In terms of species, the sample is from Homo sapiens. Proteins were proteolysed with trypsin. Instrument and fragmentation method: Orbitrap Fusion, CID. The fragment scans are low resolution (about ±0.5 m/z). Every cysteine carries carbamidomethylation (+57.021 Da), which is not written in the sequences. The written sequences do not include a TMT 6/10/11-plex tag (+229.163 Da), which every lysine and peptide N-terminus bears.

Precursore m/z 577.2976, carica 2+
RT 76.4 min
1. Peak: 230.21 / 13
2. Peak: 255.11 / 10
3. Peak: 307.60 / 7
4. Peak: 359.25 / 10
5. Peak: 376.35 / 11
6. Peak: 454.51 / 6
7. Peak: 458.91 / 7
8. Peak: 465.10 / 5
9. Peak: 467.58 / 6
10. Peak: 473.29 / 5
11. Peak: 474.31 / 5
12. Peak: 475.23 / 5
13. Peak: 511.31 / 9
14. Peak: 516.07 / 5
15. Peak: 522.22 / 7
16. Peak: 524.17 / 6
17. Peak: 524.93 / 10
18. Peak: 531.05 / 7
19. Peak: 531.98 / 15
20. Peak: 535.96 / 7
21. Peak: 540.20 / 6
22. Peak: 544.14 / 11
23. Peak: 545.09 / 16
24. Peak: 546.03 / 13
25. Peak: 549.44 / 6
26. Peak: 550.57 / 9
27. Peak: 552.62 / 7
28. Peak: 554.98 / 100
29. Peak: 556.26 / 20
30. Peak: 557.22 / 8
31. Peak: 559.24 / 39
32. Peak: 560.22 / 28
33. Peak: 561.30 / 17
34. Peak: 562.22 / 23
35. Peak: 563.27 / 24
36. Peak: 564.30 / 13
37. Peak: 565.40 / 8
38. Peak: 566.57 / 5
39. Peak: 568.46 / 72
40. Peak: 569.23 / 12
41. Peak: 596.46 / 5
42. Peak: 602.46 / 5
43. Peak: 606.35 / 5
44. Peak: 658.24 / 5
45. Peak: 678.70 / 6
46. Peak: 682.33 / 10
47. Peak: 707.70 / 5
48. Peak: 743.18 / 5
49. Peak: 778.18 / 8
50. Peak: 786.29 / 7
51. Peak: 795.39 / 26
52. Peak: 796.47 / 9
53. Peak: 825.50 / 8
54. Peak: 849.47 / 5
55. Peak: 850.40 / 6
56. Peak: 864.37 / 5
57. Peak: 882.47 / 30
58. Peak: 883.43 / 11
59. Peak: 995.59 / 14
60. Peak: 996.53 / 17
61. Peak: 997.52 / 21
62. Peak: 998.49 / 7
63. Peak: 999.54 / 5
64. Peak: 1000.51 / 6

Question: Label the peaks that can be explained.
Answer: 522.22 [b2 +EY]; 682.33 [b3 +C]; 882.47 [b5 +LS]; 255.11 [y2-NH3]; 864.37 [b5-H2O]; 359.25 [y3 or b1]; 795.39 [y6 or b4]; 568.46 [prec-H2O 2+]; 883.43 [b5 M+1]

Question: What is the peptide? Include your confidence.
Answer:
* EYCLSPR (90%)

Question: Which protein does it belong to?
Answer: Holliday junction recognition protein (HJURP, Q8NCD3), residues 444 to 450.

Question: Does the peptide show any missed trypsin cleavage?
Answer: Count: 0.